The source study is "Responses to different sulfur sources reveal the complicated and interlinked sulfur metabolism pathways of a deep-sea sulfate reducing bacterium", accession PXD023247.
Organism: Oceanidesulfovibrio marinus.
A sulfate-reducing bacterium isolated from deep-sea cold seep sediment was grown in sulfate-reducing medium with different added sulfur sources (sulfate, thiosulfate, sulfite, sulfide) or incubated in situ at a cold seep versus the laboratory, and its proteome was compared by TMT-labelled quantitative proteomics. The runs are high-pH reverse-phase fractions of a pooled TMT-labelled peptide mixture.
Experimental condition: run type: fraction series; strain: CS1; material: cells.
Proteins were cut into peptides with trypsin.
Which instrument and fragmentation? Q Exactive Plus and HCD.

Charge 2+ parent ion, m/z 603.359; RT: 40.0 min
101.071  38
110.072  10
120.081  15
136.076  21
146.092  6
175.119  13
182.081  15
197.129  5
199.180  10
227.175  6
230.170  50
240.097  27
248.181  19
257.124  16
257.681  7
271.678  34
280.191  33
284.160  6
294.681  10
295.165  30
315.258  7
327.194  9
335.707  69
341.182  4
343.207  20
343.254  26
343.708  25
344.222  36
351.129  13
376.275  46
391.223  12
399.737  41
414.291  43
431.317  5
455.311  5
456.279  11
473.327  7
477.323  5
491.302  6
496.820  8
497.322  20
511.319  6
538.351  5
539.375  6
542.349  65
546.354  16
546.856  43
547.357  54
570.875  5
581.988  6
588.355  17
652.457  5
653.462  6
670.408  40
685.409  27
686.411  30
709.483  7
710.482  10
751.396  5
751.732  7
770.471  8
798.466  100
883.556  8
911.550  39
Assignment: [TMT6plex]-LAQQQIIY (high, 99%)
Modified residues: a TMT 6/10/11-plex tag on the N-terminus
Molecular formula: C53[13C]4H93N12[15N]O15
Monoisotopic mass: 1204.7019 Da
Bond coverage: 7 of 7
From protein: Flagellar hook-associated protein 3 (flgL, A0ABX6NL50)
Species: Oceanidesulfovibrio marinus
Neutral mass: 1204.703 Da
Peptide ends: one end was not made by the enzyme
Order taken from the database: none
Identified fragments: [(101.07, "imm Q"), (136.08, "imm Y"), (182.08, "y1"), (230.17, "whole tag"), (295.17, "y2"), (315.26, "a1"), (343.25, "b1"), (414.29, "b2"), (542.35, "b3"), (670.41, "b4"), (770.47, "a5"), (798.47, "b5"), (883.56, "a6"), (911.55, "b6")]